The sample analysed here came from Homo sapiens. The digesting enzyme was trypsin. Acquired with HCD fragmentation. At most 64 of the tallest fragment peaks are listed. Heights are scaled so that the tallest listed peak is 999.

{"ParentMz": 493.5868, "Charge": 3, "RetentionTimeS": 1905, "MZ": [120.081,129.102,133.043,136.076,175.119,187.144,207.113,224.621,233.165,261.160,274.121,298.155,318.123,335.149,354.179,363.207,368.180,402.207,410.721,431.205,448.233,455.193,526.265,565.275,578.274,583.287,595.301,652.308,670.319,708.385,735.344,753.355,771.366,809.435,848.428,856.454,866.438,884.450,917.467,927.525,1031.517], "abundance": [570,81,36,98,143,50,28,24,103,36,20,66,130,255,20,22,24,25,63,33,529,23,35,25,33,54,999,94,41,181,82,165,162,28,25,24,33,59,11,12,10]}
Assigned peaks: y1 +R at 175.119, y2 +C(+57.02) at 335.149, y3 +L at 448.233, y3++ at 224.621, y4 +F at 595.301, y4++ at 298.155, y5 +L at 708.385, y6 +T at 809.435, b4 at 526.265, b5 +G at 583.287, b6 +S at 670.319, b7 +T at 771.366, b8 +L at 884.450, b9 +F at 1031.517, y2-NH3 at 318.123, y3-NH3 at 431.205, y4-NH3 at 578.274, b5-H2O at 565.275, b6-H2O at 652.308, b7-H2O at 753.355, b8-H2O at 866.438, a8 at 856.454, internal LF-CO at 233.165, internal LF at 261.160, internal LC(+57.02) at 274.121, internal SFYG at 455.193, imm(F) at 120.081, imm(C(cam)) at 133.043, imm(Y) at 136.076
Potential peptides:
1. KSFYGSTLFLC(+57.02)R, 99%
Chemical formula: C68H103N17O18S | Error: -0.1 ppm | Intensity explained: 90% | Bond coverage: 8 of 11 | Measured neutral mass: 1477.739 Da | Order not shown by the fragments: K1-Y4